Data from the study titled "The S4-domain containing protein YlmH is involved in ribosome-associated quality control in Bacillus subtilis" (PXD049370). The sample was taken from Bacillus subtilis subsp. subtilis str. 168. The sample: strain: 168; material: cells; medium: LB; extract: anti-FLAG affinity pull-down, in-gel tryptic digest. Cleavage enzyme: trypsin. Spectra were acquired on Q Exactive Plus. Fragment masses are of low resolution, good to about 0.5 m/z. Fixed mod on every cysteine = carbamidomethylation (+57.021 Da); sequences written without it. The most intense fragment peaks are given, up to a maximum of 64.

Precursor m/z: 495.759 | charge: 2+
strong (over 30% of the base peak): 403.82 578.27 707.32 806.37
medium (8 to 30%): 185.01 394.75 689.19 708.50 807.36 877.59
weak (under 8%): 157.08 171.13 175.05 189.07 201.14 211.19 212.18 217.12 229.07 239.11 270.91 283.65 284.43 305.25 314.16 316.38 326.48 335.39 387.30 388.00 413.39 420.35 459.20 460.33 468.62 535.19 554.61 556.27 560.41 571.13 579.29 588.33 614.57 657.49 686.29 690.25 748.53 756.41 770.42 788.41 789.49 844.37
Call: LAVQ(+0.98)SADSAK
Certainty: 99%
Molecular formula: C41H71N11O17 | Calculated monoisotopic mass: 989.5029 Da | Share of listed intensity explained: 82% | Cleavages seen: 6 of 9 | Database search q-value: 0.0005 | Residues the ladder does not order: S5-A6, S8-K10
Explained peaks: y3 305.25, y4 420.35, y6 578.27, y7 707.32, y8 806.37, y8 2+ 403.82, y9 877.59, b2 185.01, b4 413.39, b7 686.29, y2-NH3 201.14, y7-H2O 689.19, y8-H2O 788.41, y8-H2O 2+ 394.75, a2 157.08, y6 isotope 579.29, y7 isotope 708.50, y8-H2O isotope 789.49, y8 isotope 807.36